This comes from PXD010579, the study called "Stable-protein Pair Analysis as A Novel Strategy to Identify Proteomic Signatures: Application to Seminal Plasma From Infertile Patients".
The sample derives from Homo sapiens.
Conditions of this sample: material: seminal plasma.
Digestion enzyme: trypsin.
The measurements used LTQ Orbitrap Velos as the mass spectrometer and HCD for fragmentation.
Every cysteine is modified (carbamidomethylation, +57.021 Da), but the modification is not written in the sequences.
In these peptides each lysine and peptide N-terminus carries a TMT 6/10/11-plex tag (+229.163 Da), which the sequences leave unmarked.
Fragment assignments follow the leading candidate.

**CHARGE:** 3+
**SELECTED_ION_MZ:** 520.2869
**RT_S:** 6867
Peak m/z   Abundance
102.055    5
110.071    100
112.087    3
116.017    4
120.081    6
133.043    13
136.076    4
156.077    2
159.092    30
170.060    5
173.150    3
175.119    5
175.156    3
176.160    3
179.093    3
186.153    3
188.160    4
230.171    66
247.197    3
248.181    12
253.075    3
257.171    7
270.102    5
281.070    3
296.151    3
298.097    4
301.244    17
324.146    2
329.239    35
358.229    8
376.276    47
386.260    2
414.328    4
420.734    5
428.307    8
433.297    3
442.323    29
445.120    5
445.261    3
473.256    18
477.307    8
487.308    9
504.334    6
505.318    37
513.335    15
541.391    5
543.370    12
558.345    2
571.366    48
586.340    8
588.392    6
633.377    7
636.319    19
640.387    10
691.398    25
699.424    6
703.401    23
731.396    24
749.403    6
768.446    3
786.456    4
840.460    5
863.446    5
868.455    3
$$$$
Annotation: 102.055 imm. E, 110.071 imm. H, 133.043 imm. C(cam), 159.092 imm. W, 230.171 whole tag, 270.102 int CH-CO, 296.151 int HW-CO, 298.097 int CH, 301.244 a1, 324.146 int HW, 329.239 b1, 376.276 y1, 414.328 a2, 442.323 b2, 487.308 y2-H2O, 505.318 y2, 543.370 a3, 571.366 b3, 691.398 y3, 703.401 a4, 731.396 b4, 840.460 a5, 868.455 b5
Top hit: VLECHWEK
Reliability: 99%
Calculated monoisotopic mass: 1557.8379 Da
Error: +0.6 ppm
Taxon: Homo sapiens
Order taken from the database: none